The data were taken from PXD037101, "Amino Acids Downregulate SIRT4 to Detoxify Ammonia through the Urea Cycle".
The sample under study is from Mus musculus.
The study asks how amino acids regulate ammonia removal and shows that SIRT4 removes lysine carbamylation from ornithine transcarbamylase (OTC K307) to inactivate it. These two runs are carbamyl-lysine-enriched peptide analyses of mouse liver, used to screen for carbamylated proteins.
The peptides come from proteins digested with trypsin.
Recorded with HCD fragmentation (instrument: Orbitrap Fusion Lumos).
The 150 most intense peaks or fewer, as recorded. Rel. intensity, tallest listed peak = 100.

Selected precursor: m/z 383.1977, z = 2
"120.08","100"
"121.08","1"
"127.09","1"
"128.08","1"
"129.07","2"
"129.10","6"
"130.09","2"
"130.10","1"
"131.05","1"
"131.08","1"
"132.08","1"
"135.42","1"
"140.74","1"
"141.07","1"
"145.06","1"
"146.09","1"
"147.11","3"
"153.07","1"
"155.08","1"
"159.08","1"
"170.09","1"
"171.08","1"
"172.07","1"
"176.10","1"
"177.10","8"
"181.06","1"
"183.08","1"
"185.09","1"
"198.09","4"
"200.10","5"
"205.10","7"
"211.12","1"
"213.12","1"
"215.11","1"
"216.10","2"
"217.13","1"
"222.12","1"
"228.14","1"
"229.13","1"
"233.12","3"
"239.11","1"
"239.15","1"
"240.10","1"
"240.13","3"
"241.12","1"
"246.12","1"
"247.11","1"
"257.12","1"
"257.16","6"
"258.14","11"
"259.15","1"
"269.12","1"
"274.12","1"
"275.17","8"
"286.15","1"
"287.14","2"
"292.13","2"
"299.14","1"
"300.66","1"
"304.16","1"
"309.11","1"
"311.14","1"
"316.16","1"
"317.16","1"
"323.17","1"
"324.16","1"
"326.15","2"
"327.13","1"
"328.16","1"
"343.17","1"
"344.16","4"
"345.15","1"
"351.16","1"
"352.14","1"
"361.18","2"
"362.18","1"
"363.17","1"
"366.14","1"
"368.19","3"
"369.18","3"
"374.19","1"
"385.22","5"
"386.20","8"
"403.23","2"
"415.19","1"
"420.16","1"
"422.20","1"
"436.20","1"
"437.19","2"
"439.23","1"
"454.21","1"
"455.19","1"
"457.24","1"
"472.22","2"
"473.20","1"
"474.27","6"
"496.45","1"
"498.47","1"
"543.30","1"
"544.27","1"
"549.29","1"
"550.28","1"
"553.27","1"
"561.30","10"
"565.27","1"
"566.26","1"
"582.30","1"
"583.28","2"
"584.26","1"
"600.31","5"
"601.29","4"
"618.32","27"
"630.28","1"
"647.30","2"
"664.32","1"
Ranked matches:
#1 FGSAQQK, probability 99%
Mods: none | Intensity explained: 81% | Bond coverage: 6 of 6 | Organism: Mus musculus | Order not fixed by the main ion series: none
Marked peaks: imm F at 120.08 | imm F isotope at 121.08 | y1-H2O at 129.10 | y1-NH3 at 130.09 | y1-H2O isotope at 130.10 | int. SA-CO at 131.08 | int. SA-H2O at 141.07 | int. GS at 145.06 | y1 at 147.11 | int. SA at 159.08 | a2 at 177.10 | int. GSA-H2O at 198.09 | int. AQ at 200.10 | b2 at 205.10 | int. GSA at 216.10 | y2-H2O at 257.16 | y2-NH3 at 258.14 | y2-NH3 isotope at 259.15 | int. SAQ-H2O at 269.12 | b3-H2O at 274.12 | y2 at 275.17 | int. SAQ at 287.14 | b3 at 292.13 | y6-H2O 2+ at 300.66 | int. AQQ at 328.16 | int. GSAQ at 344.16 | b4-H2O at 345.15 | prec-H2O 2+ at 374.19 | y3-H2O at 385.22 | y3-NH3 at 386.20 | y3 at 403.23 | int. SAQQ at 415.19 | y4-NH3 at 457.24 | y4 at 474.27 | y5-NH3 at 544.27 | y5 at 561.30 | y6-H2O at 600.31 | y6-NH3 at 601.29 | y6 at 618.32